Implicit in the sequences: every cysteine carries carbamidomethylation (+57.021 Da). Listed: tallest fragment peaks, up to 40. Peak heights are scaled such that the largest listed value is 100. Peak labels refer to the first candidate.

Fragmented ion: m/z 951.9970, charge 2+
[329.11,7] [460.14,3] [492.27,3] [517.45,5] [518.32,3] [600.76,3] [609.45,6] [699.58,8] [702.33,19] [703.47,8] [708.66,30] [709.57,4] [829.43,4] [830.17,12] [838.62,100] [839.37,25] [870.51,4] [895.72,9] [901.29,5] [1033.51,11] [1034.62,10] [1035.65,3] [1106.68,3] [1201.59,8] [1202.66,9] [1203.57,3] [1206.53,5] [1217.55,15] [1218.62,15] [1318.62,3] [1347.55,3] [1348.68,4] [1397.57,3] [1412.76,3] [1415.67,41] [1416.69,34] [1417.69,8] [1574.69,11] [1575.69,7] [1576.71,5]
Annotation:
y15^2+	838.62
y13	1415.67
y13 iso1	1416.69
y13^2+	708.66
y7	839.37
y6	702.33
y11	1217.55
b14	1574.69
y9	1033.51
y16^2+	895.72
b11	1201.59
y13-H2O^2+	699.58
y6 iso1	703.47
y3	329.11
b14 iso1	1575.69
y11^2+	609.45
y9^2+	517.45
b8	870.51
y15-H2O^2+	829.43
a4	460.14
y4	492.27
y13-H2O	1397.57
y12	1318.62
Best candidate: LNPYPTPSPPHPLYPGR
P(correct): 99%
Formula: C90H131N23O23 | Mass error: +0.3 ppm | Share of listed intensity explained: 79% | From protein: Tight junction-associated protein 1 (TJAP1, Q5JTD0) | Protein's organism: Homo sapiens | Observed mass: 1901.979 Da | Order not shown by the fragments: P3-Y4, P7-S8, P12-L13, P15-R17

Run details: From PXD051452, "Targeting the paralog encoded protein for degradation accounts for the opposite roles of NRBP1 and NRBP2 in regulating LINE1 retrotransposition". Species: Homo sapiens. Recorded for this sample: strain: MCF-7; material: cells; extract: immunoprecipitate, in-gel trypsin digest. Digestion enzyme: trypsin. Fragment m/z values are accurate only to about 0.5.